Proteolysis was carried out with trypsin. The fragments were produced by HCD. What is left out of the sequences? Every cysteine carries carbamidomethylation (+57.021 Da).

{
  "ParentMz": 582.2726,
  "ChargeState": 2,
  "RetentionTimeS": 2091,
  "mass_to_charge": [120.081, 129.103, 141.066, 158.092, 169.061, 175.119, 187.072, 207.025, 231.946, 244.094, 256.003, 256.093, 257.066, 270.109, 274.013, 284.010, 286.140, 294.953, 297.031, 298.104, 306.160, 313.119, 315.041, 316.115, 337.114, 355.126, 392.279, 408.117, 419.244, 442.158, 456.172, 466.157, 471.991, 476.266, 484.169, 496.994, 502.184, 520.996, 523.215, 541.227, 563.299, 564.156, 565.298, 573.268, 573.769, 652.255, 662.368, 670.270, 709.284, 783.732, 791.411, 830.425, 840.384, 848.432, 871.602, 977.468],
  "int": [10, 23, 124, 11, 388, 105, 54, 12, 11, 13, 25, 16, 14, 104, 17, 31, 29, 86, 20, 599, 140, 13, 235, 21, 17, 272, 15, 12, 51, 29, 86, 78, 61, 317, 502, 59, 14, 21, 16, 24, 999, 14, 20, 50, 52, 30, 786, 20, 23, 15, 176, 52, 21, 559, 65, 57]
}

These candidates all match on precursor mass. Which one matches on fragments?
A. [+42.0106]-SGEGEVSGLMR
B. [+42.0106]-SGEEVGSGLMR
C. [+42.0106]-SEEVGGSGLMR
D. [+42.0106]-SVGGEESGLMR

(A)
Totals of matched b and y ions: 12 for A, 9 for B, 5 for C and 6 for D.

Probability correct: 99%
Fragment assignments: y1-17 (158.092), b2-18 (169.061), y1 (175.119), b2 (187.072), int GEG (244.094), int GEV (286.140), b3-18 (298.104), y2 (306.160), b3 (316.115), b4-18 (355.126), y3 (419.244), y4 (476.266), b5-18 (484.169), b5 (502.184), y5 (563.299), precursor-18^2 (573.268), precursor-18^2 M+1 (573.769), y6 (662.368), b7-18 (670.270), y7 (791.411), y8-18 (830.425), y8 (848.432), y9 (977.468)